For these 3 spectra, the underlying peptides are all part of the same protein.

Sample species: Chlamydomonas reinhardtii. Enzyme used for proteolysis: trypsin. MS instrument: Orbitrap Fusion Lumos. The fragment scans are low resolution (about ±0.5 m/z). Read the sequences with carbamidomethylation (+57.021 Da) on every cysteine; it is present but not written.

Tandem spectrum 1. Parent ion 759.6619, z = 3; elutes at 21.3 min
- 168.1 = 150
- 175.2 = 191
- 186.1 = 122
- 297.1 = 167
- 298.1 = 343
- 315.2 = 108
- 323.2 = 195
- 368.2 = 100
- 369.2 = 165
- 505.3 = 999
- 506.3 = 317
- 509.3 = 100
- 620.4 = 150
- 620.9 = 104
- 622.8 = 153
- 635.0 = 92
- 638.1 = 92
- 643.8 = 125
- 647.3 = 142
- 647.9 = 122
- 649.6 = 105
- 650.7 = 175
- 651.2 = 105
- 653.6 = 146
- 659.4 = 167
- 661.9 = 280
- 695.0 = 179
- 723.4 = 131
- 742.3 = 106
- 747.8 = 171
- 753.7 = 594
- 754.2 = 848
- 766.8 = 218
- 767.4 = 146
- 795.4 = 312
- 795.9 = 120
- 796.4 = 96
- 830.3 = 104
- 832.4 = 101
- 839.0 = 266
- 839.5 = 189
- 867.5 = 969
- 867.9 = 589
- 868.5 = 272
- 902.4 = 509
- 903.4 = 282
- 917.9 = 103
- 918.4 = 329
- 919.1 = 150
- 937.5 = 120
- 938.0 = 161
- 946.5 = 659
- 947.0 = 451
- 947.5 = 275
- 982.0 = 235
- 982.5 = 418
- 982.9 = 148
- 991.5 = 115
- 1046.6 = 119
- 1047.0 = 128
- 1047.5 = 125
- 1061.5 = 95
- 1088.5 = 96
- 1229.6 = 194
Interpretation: QGEAGTGSGSGSGRADGGPADGSGER, secure
Explained peaks:
ion	m/z
y1	175.2
y5	505.3
y6	620.4
y10	902.4
y11++	509.3
y12	1088.5
y13++	622.8
y14++	651.2
y15++	695.0
y16++	723.4
y17++	766.8
y18++	795.4
y19++	839.0
y20++	867.5
y21++	917.9
y22++	946.5
y23++	982.0
y24++	1046.6
b2	186.1
b3	315.2
b10	832.4
b2-H2O	168.1
b3-H2O	297.1
b3-NH3	298.1
b4-H2O	368.2
b4-NH3	369.2
prec-H2O+++	753.7
y5 M+1	506.3
y10 M+1	903.4

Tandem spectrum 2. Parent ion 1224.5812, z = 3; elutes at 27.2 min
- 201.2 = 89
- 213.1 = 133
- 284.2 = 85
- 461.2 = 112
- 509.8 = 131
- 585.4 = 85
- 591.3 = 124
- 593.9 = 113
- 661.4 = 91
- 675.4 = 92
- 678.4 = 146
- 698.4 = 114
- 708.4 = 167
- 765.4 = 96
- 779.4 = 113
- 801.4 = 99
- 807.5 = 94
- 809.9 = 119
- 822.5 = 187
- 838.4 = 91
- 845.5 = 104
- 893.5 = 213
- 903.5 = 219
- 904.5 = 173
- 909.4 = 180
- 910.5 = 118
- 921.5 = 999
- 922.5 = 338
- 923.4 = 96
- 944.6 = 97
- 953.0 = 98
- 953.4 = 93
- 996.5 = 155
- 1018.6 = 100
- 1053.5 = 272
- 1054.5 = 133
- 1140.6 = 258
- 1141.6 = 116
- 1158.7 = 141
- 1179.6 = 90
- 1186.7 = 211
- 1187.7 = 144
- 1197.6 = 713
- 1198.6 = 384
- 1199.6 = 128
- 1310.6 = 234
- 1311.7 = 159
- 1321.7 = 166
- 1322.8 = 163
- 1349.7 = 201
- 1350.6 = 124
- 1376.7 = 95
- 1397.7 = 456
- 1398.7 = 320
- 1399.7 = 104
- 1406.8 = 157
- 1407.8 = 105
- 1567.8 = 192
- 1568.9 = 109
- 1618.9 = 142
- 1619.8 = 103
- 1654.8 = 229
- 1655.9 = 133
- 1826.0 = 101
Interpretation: EVEHGRVNPPAYGPDASAGLSGLSLGSGSSGSSGGGASSR, secure
Explained peaks:
ion	m/z
y7	591.3
y8	678.4
y9	765.4
y10	822.5
y11	909.4
y12	996.5
y13	1053.5
y14	1140.6
y15	1197.6
y16	1310.6
y17	1397.7
y19	1567.8
y20	1654.8
b6	708.4
b7	807.5
b8	921.5
b9	1018.6
b9++	509.8
b11	1186.7
b11++	593.9
b12	1349.7
b12++	675.4
b13	1406.8
b15	1618.9
b15++	809.9
b16++	845.5
b19++	953.0
y8-NH3	661.4
y15-H2O	1179.6
b8-H2O	903.5
a2	201.2
a11	1158.7
a12	1321.7
y11 M+1	910.5
b8 M+1	922.5
y13 M+1	1054.5
y14 M+1	1141.6
b11 M+1	1187.7
y15 M+1	1198.6
y16 M+1	1311.7
b12 M+1	1350.6
y17 M+1	1398.7
b13 M+1	1407.8
y19 M+1	1568.9
b15 M+1	1619.8
y20 M+1	1655.9

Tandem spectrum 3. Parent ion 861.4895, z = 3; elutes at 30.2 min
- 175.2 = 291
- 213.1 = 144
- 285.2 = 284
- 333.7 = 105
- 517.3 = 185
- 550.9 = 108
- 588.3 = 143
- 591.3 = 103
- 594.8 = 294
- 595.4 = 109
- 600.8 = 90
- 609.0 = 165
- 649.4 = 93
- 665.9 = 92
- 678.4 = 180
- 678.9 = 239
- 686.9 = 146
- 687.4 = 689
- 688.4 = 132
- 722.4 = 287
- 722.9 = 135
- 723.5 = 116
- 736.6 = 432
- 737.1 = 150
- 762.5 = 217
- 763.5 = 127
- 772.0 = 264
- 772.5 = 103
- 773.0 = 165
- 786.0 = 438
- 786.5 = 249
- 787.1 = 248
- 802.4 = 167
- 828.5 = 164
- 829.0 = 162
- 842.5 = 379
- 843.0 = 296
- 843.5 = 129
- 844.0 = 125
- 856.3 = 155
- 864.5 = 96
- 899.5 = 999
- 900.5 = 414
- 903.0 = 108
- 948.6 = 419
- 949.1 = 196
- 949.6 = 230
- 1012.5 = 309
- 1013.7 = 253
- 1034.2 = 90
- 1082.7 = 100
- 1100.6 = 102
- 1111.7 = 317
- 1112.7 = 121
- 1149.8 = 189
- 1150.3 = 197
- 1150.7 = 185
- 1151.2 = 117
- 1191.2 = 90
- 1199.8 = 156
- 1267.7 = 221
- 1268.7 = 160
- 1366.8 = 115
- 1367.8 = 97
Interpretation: GARPQRLPPGSVVGVVLPDVAAAAER, secure
Explained peaks:
ion	m/z
y1	175.2
y5	517.3
y6	588.3
y7	687.4
y8	802.4
y9	899.5
y10	1012.5
y11	1111.7
y13	1267.7
y14	1366.8
y23++	1149.8
b3	285.2
b6++	333.7
b12++	609.0
b14++	686.9
b15++	736.6
b16++	786.0
b17++	842.5
b19++	948.6
b11-NH3	1100.6
b13-H2O++ or b6-NH3	649.4
y7 M+1	688.4
y9 M+1	900.5
y11 M+1	1112.7
y13 M+1	1268.7
y14 M+1	1367.8

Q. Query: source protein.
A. VOC domain-containing protein (CHLRE_09g400293v5, A0A2K3DEY0).

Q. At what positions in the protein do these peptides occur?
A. EVEHGRVNPPAYGPDASAGLSGLSLGSGSSGSSGGGASSR (48-87), GARPQRLPPGSVVGVVLPDVAAAAER (168-193), QGEAGTGSGSGSGRADGGPADGSGER (437-462).

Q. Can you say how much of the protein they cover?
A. Covered residues: 92/491 (19%).